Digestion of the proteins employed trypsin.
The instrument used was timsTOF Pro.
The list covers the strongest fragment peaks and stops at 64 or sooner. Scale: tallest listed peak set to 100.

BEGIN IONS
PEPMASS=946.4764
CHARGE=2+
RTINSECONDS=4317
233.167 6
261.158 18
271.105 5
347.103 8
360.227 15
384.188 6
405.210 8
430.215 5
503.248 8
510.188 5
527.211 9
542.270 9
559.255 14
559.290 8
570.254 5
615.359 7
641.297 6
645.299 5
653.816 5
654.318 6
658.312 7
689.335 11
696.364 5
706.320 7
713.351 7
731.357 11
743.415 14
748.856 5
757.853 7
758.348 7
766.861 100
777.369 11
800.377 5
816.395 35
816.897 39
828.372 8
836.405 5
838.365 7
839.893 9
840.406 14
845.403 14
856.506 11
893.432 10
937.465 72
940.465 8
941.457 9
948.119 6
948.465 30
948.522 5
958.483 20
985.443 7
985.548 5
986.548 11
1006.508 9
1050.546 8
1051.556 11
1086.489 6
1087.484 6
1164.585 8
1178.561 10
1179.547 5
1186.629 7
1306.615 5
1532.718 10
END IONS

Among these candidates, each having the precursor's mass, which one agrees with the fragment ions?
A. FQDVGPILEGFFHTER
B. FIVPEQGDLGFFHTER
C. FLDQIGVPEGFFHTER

Select B (FIVPEQGDLGFFHTER).

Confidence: 99%
Peak annotations:
a2: 233.167
b2: 261.158
b3: 360.227
y3: 405.210
int(PEQGD): 527.211
y4: 542.270
y11-NH3++: 645.299
y11++: 653.816
y11++ M+1: 654.318
y5: 689.335
b6-H2O: 696.364
y13-H2O++: 757.853
y13-NH3++: 758.348
y13++: 766.861
y14++: 816.395
y14++ M+1: 816.897
y6: 836.405
y7: 893.432
precursor-H2O++: 937.465
y8: 1006.508
y10: 1178.561
y11: 1306.615
y13: 1532.718